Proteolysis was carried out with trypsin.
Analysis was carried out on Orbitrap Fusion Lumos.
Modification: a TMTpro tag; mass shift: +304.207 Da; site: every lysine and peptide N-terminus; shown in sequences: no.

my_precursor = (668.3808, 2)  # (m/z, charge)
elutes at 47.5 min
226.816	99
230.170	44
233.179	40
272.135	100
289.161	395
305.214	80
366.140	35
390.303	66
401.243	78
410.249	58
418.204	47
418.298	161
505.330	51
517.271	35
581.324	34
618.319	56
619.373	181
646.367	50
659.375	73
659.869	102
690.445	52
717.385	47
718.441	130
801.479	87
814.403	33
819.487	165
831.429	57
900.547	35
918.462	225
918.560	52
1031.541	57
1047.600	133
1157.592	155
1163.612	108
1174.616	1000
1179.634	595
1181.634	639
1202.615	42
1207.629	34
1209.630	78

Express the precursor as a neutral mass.
The value is 1334.747 Da, the product of (m/z − 1.00728) and 2.

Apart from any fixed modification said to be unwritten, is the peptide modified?
No.

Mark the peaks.
289.161 is y2 +NR; 418.204 is y3 +E; 517.271 is y4 +V; 618.319 is y5 +T; 717.385 is y6 +V; 831.429 is y7 +N; 918.462 is y8 +S; 418.298 is b1 +L; 505.330 is b2 +S; 619.373 is b3 +N; 718.441 is b4 +V; 819.487 is b5 +T; 918.560 is b6 +V; 1047.600 is b7 +E; 272.135 is y2-NH3; 814.403 is y7-NH3; 801.479 is b5-H2O; 900.547 is b6-H2O; 390.303 is a1; 690.445 is a4; 659.375 is precursor-H2O²⁺; 659.869 is precursor-NH3²⁺; 305.214 is intact tag

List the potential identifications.
LSNVTVENR
Probability correct: 99%
Also possible: none close

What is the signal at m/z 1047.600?
The peak at m/z 1047.600 is assigned to b7, which represents the first 7 residues (LSNVTVE), charge 1+.

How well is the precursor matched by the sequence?
Theory gives m/z 668.3812; the error is then -0.6 ppm.

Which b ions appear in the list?
b1, b2, b3, b4, b5, b6 and b7.

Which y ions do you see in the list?
y2, y3, y4, y5, y6, y7 and y8.